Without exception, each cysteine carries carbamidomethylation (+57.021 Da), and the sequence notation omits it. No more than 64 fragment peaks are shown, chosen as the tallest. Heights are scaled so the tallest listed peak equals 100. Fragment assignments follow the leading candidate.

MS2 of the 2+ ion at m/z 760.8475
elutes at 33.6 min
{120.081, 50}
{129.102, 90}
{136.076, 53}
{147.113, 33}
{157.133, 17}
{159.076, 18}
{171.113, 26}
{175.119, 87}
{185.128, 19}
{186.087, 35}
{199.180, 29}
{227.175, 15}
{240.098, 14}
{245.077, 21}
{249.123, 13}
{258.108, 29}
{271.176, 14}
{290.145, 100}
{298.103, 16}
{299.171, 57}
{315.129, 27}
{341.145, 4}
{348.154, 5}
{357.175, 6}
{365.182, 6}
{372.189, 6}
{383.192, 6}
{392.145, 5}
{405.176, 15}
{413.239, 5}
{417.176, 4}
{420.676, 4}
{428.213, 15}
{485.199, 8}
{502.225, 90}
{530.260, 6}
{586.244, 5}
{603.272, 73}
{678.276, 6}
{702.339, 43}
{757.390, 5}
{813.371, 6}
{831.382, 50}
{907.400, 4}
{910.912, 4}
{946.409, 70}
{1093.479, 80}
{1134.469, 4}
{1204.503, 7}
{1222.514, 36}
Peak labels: imm F 120.081, b2+ 171.113, y1+ 175.119, internal GQ 186.087, internal QE-H2O 240.098, internal DE 245.077, internal QE 258.108, a3+ 271.176, y2+ 290.145, b3+ 299.171, internal GQE 315.129, internal EFD 392.145, y3+ 405.176, b4+ 428.213, y4-NH3+ 485.199, y4+ 502.225, y5-NH3+ 586.244, y5+ 603.272, y6+ 702.339, y7-H2O+ 813.371, y7+ 831.382, y8+ 946.409, y9+ 1093.479, y10-H2O+ 1204.503, y10+ 1222.514
Peptide: LGQEFDEVTPDDR [99%]
PTMs: none; Calculated mass: 1519.6791 Da; Precursor error: +0.9 ppm; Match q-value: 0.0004; Precursor neutral mass: 1519.680 Da

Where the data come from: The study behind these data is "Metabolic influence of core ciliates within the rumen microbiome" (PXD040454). The sample was sourced from Capra hircus. Experimental condition: material: rumen fluid. Enzyme: trypsin. The instrument in this experiment was Q Exactive HF.